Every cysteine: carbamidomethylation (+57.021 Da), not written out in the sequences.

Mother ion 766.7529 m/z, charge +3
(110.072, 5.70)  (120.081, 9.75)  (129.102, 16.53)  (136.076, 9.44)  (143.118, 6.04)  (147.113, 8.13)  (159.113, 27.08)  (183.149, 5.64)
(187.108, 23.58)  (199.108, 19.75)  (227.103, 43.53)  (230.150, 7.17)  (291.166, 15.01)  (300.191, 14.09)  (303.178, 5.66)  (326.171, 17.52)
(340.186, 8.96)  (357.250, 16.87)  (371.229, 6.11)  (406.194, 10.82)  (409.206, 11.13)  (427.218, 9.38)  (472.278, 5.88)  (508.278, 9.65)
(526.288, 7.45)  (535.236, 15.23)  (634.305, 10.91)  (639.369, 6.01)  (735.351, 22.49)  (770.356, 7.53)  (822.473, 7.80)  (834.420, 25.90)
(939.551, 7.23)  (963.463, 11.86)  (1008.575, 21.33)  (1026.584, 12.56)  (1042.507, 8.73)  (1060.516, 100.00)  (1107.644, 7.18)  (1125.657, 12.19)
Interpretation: SVLATKPELSVIPEVTVEDGSK
Assignment confidence: 0.99
Alternatives: none found
PTMs: none
Calculated monoisotopic mass: 2297.2366 Da
Error: +0.1 ppm
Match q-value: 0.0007
Measured neutral mass: 2297.237 Da
Stretches of unproven order: S1-V2, K6-L9, G20-S21
Annotated peaks: y10 (1060.516), PE internal (227.103), a2 (159.113), y8 (834.420), b2 (187.108), y7 (735.351), b10-H2O (1008.575), PE-CO internal (199.108), PEV internal (326.171), y1-H2O (129.102), y5 (535.236), y3 (291.166), b3 (300.191), b10 (1026.584), b11 (1125.657), y9 (963.463), y6 (634.305), y4 (406.194), PELS internal (427.218), PEL internal (340.186), y10-H2O (1042.507), y1 (147.113), PELSV internal (526.288), b9 (939.551), b11-H2O (1107.644), TK internal (230.150), b4 (371.229), PELSVI internal (639.369), b5 (472.278)

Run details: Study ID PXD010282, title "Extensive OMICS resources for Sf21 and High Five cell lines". The study's record names Spodoptera frugiperda and Trichoplusia ni. The peptides result from digestion with trypsin. Processing: isotope clusters collapsed and converted to charge 1; other peaks left as measured.